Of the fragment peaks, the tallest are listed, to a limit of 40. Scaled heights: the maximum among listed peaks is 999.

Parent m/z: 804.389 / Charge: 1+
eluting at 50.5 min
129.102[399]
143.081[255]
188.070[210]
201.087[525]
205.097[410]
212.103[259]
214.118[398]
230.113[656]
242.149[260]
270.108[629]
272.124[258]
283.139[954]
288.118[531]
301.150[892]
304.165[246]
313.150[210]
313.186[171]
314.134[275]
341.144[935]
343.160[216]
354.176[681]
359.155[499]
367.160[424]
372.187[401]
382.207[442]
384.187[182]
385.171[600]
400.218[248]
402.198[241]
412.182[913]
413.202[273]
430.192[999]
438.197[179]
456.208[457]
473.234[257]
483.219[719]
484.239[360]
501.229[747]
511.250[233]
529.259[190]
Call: AESAAAVW
Est. probability: 99%
Competing matches: none in contention
Modifications: none
Formula: C36H53N9O12
Calculated monoisotopic mass: 803.3814 Da
Explained intensity: 54%
Backbone bonds with an ion: 6 of 7
Source protein: E3 ubiquitin-protein ligase RNF187 (RNF187, Q5TA31)
Position in protein: 153-160
Order not shown by the fragments: A1-E2
Peak assignments: y1 205.10, y2 304.17, b2 201.09, b3 288.12, b4 359.16, b5 430.19, b6 501.23, b4-18 341.14, b5-18 412.18, b6-18 483.22, a5 402.20, a6 473.23, int SAA-18 212.10, int AAA 214.12, int SAA 230.11, int AAV 242.15, int SAAA 301.15, int AAAV 313.19

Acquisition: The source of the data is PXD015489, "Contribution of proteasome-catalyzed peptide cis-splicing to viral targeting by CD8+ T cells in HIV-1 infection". Taxon: Homo sapiens. Conditions of this sample: strain: C8166; material: T cell line cells; treatment: uninfected; extract: HLA class I-bound peptides (W6/32 immunoprecipitation). The peptides went into the measurement without being digested by a protease. The experiment used Orbitrap Fusion Lumos as its mass spectrometer.